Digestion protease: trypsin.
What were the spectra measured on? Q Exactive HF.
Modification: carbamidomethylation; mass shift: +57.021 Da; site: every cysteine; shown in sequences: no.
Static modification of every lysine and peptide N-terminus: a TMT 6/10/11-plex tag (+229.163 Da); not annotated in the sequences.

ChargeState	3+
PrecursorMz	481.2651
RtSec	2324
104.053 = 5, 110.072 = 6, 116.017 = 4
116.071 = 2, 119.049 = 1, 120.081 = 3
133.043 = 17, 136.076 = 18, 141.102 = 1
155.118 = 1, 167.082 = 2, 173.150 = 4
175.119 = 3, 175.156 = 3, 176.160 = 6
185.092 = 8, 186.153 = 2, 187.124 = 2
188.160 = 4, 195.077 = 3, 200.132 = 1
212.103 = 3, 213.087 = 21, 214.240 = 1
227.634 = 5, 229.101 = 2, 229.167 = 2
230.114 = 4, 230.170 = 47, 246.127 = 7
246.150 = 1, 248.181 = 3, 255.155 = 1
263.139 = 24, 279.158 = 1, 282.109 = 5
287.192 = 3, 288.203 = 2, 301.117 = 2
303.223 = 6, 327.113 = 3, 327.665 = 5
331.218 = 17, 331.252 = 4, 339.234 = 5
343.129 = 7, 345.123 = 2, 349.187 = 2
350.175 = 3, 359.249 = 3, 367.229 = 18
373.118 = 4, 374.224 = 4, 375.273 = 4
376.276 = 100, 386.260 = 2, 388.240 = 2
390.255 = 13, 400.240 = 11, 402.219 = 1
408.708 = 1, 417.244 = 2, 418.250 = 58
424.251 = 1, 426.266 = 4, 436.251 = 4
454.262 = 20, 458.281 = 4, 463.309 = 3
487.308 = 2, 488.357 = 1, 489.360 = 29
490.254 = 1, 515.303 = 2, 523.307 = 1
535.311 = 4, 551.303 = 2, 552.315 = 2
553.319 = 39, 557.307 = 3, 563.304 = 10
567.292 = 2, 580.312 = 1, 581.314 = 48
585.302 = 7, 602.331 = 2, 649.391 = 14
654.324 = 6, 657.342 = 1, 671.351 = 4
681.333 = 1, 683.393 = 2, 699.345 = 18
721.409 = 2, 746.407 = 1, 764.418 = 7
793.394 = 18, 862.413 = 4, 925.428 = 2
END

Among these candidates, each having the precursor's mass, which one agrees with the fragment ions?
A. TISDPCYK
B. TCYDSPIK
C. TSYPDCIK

It is C, TSYPDCIK. b and y ions with a match: 2 for A, 4 for B and 8 for C.

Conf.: very strong
Fragment matches: 133.043 -> Imm-C(cam) | 136.076 -> Imm-Y | 185.092 -> int PD-CO | 213.087 -> int PD | 230.170 -> intact tag | 303.223 -> a_1 | 331.218 -> b_1 | 359.249 -> y_1-NH3 | 373.118 -> int PDC | 376.276 -> y_1 | 390.255 -> a_2 | 400.240 -> b_2-H2O | 418.250 -> b_2 | 489.360 -> y_2 | 553.319 -> a_3 | 563.304 -> b_3-H2O | 581.314 -> b_3 | 649.391 -> y_3 | 746.407 -> y_4-H2O | 764.418 -> y_4 | 793.394 -> b_5